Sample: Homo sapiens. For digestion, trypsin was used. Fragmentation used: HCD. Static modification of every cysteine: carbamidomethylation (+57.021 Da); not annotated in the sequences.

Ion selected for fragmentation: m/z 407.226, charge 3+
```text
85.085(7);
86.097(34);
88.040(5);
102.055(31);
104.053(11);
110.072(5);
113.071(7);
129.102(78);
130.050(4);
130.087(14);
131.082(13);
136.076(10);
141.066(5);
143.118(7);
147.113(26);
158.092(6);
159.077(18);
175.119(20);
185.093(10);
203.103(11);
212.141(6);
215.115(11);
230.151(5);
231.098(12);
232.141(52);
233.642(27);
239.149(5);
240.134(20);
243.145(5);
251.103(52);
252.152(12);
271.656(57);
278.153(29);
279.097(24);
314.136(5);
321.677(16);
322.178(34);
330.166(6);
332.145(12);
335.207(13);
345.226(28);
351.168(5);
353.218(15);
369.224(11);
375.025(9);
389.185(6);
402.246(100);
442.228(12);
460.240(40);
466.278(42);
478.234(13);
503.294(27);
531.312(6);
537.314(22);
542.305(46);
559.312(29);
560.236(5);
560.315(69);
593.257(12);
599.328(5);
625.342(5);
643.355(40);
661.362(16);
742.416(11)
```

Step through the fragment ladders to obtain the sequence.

For precursor m/z 407.226 and charge 3+: neutral mass 1218.656 Da.

Starting from water plus a proton (19.018), the y series reads from the C-terminus:
y1 175.119: +156.101 = R
y2 232.141: +57.022 = G
y3 345.226: +113.085 = L/I
y4 402.246: +57.020 = G
y5 503.294: +101.048 = T
y6 560.315: +57.021 = G
y7 661.362: +101.047 = T
From the last y ion to the intact peptide (MH+): 558.30 = an unassigned stretch

Beginning at a proton (1.007), read the b ions from the N-terminus:
b2 230.151: +229.144 = tentatively K + T, order unknown
b4 460.240: +230.089 = tentatively E + T, or M + V, order unknown
b5 559.312: +99.072 = V

What the steps support is [229.144][230.089]VTGTGLGR; they leave the rest open. Leu and Ile weigh the same, so both are written L.

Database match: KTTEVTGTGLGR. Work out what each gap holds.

The gap of 229.144 is KT, calculated 229.143.
The gap of 230.089 is TE, calculated 230.090.
Total: 1218.657 Da calculated, 1218.656 Da from the precursor.

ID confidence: 99%
Fragment matches: L/I immonium 86.097 | E immonium 102.055 | TG-CO internal 131.082 | TG-H2O internal 141.066 | y1-NH3 158.092 | TG internal 159.077 | y1 175.119 | TT-H2O internal 185.093 | TT internal 203.103 | b2-H2O 212.141 | y2-NH3 215.115 | b2 230.151 | TE internal 231.098 | y2 232.141 | y5-H2O^2 243.145 | y5^2 252.152 | y6-H2O^2 271.656 | TTE-H2O internal 314.136 | b6-H2O^2 321.677 | y7-H2O^2 322.178 | TEV internal 330.166 | TTE internal 332.145 | y3 345.226 | y4 402.246 | b4-H2O 442.228 | b4 460.240 | y5 503.294 | a5 531.312 | y6-H2O 542.305 | b5 559.312 | y6 560.315 | y7-H2O 643.355 | y7 661.362 | y8-H2O 742.416